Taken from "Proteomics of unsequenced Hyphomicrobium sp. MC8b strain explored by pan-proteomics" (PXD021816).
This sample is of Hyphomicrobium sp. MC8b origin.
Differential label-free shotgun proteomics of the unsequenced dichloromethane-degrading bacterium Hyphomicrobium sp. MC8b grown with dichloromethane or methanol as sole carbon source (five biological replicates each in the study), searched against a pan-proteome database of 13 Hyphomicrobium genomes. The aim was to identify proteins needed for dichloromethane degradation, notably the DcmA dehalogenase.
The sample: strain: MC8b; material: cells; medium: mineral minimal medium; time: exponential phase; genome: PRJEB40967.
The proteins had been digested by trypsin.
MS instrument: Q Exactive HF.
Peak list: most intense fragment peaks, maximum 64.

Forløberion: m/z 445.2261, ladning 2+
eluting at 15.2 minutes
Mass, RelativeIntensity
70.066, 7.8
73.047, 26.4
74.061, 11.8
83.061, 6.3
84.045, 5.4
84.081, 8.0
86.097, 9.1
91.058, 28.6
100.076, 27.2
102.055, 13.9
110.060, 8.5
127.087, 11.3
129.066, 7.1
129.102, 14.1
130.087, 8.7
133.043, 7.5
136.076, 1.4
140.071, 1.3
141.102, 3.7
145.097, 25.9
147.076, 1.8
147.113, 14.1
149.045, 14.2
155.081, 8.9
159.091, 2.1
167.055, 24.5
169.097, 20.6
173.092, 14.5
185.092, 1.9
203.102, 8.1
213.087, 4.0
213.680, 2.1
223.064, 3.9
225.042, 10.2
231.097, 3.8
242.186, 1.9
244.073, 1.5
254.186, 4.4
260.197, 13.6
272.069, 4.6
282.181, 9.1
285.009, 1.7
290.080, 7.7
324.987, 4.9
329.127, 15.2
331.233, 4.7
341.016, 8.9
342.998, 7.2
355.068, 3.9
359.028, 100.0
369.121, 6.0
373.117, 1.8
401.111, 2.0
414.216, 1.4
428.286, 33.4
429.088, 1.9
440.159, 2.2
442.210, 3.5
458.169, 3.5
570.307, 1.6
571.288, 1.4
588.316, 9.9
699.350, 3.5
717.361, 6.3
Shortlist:
* ATEC[Carbamidomethyl]PAIK 0.99
Modifications: carbamidomethylation on C4; Monoisotopic mass: 888.4375 Da; Precursor error: +0.2 ppm; Explained intensity: 40%; Residues the ladder does not order: A1-T2
Identified fragments: 70.066 [P immonium] | 74.061 [T immonium] | 84.045 [E-H2O immonium] | 84.081 [K-NH3 immonium] | 86.097 [L/I immonium] | 102.055 [E immonium] | 129.102 [y1-H2O] | 130.087 [y1-NH3] | 133.043 [C(cam) immonium] | 145.097 [a2] | 147.113 [y1] | 155.081 [b2-H2O] | 173.092 [b2] | 242.186 [y2-H2O] | 260.197 [y2] | 282.181 [internal PAI] | 329.127 [internal C[Carbamidomethyl]PA] | 331.233 [y3] | 428.286 [y4] | 442.210 [internal C[Carbamidomethyl]PAI] | 458.169 [internal EC[Carbamidomethyl]PA] | 571.288 [y5-NH3] | 588.316 [y5] | 699.350 [y6-H2O] | 717.361 [y6]